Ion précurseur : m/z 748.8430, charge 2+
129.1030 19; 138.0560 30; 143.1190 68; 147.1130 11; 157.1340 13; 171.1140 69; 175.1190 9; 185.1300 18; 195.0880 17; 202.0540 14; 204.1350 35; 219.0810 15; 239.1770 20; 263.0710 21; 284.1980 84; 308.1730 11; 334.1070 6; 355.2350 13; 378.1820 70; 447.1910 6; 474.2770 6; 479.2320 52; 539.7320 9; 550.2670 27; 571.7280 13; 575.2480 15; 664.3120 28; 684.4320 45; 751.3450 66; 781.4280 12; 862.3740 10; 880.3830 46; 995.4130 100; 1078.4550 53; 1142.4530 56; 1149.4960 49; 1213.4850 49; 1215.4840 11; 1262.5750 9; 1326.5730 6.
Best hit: GILAM(ox)DESNATC(pam)GK - 90%
Formula: C59H101N17O24S2; Mass error: +4.5 ppm; Share of listed intensity explained: 84%; Bonds covered: 12 of 13; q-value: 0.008; Order not shown by the fragments: G1-I2
What each peak is: {"995.4130": "y9+", "284.1980": "b3+", "378.1820": "y3+", "171.1140": "b2+", "143.1190": "a2+", "751.3450": "y7+", "1142.4530": "y10+", "1078.4550": "y10-CH4SO+", "479.2320": "y4+", "1149.4960": "y11-CH4SO+", "1213.4850": "y11+", "880.3830": "y8+", "204.1350": "y2+", "664.3120": "y6+", "550.2670": "y5+", "263.0710": "M(ox)D internal", "129.1030": "y1-H2O+", "185.1300": "LA internal", "219.0810": "AM(ox) internal", "157.1340": "LA-CO internal", "355.2350": "b4+", "571.7280": "y10++", "147.1130": "y1+", "862.3740": "y8-H2O+", "1262.5750": "y12-CH4SO+", "539.7320": "y10-CH4SO++", "334.1070": "AM(ox)D internal", "1326.5730": "y12+", "447.1910": "LAM(ox)D internal"}

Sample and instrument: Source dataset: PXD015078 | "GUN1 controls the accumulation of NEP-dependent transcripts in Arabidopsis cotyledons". The analysed material came from Arabidopsis thaliana. Recorded for this sample: strain: Col-0; genotype: wild type; material: seedlings (cotyledons); treatment: none (no lincomycin); time: 6 days after sowing; extract: soluble protein fraction. Cleaved with trypsin. Spectra from Q Exactive.